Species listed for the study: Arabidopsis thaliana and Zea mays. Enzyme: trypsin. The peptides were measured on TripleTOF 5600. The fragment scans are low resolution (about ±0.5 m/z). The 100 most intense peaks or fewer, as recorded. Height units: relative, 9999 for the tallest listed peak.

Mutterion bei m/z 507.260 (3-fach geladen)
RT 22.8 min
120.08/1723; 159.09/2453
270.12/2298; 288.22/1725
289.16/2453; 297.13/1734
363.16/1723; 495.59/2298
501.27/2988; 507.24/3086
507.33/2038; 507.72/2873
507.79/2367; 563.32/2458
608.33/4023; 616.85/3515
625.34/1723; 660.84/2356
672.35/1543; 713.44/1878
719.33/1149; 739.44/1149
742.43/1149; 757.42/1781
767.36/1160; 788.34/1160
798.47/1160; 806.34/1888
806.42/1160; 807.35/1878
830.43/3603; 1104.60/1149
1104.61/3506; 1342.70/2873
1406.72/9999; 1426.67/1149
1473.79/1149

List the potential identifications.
{"(ac)-ASSQANLDKM(ox)QLR": "good"}

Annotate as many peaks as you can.
ion	m/z
b3-H2O or y2-H2O	270.12
y2	288.22
parent-H2O³⁺	501.27
y4	563.32
y10²⁺ or b11²⁺	616.85
y6	806.34
y9	1104.61
y12	1406.72

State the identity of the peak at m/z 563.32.
m/z 563.32 is y4: the last 4 residues (MQLR), charge 1+.

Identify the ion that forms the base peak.
Peak m/z 1406.72 -> y12: the last 12 residues (SSQANLDKMQLR), charge 1+.